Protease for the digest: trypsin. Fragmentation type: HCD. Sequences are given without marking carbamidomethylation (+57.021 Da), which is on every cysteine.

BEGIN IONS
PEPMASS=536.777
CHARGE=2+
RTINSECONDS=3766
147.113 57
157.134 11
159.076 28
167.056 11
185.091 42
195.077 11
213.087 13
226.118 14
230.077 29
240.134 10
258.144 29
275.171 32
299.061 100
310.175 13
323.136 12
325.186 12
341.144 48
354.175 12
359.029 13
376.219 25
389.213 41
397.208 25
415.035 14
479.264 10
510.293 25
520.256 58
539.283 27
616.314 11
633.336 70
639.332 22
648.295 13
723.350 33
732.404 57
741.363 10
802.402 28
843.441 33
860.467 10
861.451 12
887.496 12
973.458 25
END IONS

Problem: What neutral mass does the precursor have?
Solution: 1071.539 Da = 2 × (m/z − 1.00728).

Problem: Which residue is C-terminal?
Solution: Residue: lysine (K).

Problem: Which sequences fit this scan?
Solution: {"DPQVLMNQK": "99%"}

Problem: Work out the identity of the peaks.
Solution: y5 633.34; y4 520.26; y1 147.11; y6 732.40; b3 341.14; a2 185.09; y3 389.21; y7-NH3 843.44; y2 275.17; y2-NH3 258.14; PQ internal 226.12; b2 213.09; b3-H2O 323.14; PQV internal 325.19; b2-H2O 195.08; y5-NH3 616.31; y7 860.47; y8++ 479.26

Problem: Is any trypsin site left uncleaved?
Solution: Count: 0.

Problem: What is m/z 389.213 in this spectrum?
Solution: m/z 389.213 is labelled y3, which refers to the last 3 residues (NQK), charge 1+.

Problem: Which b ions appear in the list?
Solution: b2 and b3.